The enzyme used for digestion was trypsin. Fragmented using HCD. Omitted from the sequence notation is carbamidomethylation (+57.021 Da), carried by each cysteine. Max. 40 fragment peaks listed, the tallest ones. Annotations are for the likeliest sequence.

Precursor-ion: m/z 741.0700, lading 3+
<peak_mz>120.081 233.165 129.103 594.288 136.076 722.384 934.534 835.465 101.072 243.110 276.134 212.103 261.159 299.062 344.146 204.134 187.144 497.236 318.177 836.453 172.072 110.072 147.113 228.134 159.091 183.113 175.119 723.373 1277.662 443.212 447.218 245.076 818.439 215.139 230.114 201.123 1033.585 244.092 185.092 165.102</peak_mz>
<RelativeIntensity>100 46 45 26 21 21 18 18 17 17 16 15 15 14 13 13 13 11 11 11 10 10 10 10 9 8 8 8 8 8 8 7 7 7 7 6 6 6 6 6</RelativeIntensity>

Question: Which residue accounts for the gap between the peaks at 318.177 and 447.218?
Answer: Between the peaks lies a gap of 129.041, matching glutamate (E), for which the residue mass is 129.043.

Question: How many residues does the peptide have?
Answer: 20 residues in total.

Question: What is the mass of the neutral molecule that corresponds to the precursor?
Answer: Subtract 1.00728 from the m/z and multiply the result by 3: 2220.188 Da.

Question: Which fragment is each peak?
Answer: 147.113 -> y1 | 204.134 -> y2 | 318.177 -> y3 | 447.218 -> y4 | 594.288 -> y5 | 722.384 -> y6 | 835.465 -> y7 | 934.534 -> y8 | 1277.662 -> y11 | 261.159 -> b2 | 129.103 -> y1-H2O | 818.439 -> y7-NH3 | 233.165 -> a2 | 172.072 -> internal NG | 187.144 -> internal TL-CO | 212.103 -> internal QT-H2O | 215.139 -> internal TL | 228.134 -> internal LN | 230.114 -> internal QT | 243.110 -> internal NGA | 244.092 -> internal EN | 245.076 -> internal DE | 276.134 -> internal FQ | 344.146 -> internal VDE | 443.212 -> internal VDEV | 101.072 -> imm. Q | 120.081 -> imm. F

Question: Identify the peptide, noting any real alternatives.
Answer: {"IFQTLNGAVDEVVLKFENGK": 0.99}

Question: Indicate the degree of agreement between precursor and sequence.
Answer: The theoretical m/z is 741.0670, which gives an error of +4.1 ppm.

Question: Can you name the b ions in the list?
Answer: b2.